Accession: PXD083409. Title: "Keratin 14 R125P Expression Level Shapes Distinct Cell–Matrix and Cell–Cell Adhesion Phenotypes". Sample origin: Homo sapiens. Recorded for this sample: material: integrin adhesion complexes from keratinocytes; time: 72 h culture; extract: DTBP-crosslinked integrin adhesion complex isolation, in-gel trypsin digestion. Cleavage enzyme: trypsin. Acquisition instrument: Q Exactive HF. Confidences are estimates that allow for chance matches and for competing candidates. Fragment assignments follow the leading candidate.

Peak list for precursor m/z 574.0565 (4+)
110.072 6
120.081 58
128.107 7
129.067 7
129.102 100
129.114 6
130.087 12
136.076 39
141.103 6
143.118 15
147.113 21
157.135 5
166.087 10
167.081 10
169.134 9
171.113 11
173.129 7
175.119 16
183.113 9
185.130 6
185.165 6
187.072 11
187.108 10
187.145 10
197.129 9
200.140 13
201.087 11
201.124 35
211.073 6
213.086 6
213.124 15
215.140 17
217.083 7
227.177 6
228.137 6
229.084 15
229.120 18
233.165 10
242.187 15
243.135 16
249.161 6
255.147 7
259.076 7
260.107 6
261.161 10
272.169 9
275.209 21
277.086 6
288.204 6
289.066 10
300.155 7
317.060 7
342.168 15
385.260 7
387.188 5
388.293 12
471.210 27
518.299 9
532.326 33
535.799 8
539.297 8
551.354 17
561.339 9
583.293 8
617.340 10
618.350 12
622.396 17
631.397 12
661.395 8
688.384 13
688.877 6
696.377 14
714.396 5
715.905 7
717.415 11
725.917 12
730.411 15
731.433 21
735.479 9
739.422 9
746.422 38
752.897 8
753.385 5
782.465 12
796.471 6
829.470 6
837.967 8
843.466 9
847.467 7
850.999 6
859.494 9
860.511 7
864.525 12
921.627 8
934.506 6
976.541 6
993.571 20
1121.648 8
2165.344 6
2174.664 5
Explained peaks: 147.113 (y1+ +K) | 275.209 (y2+ +K) | 388.293 (y3+ +L) | 551.354 (y4+ +Y) | 622.396 (y5+ +A) | 735.479 (y6+ +L) | 864.525 (y7+ +E) | 993.571 (y8+ +E) | 1121.648 (y9+ +K) | 561.339 (y9++) | 661.395 (y11++ +SL) | 725.917 (y12++ +E) | 782.465 (y13++ +I) | 976.541 (y16++ +EMQ) | 229.084 (b2+ +[Acetyl]-AD) | 342.168 (b3+ +L) | 471.210 (b4+ +E) | 129.102 (y1-H2O+) | 130.087 (y1-NH3+) | 717.415 (y12-NH3++) | 837.967 (y14-NH3++) | 211.073 (b2-H2O+) | 201.087 (a2+) | 387.188 (internal-KEE) | 136.076 (Y immonium)
ID: [Acetyl]-ADLEMQIESLKEELAYLKK, strong, 85%
Molecular formula: C102H169N23O34S | Share of listed intensity explained: 35% | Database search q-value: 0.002 | Taxon: Homo sapiens | Residues whose order the peaks leave open: A1-D2, M5-Q6, S9-L10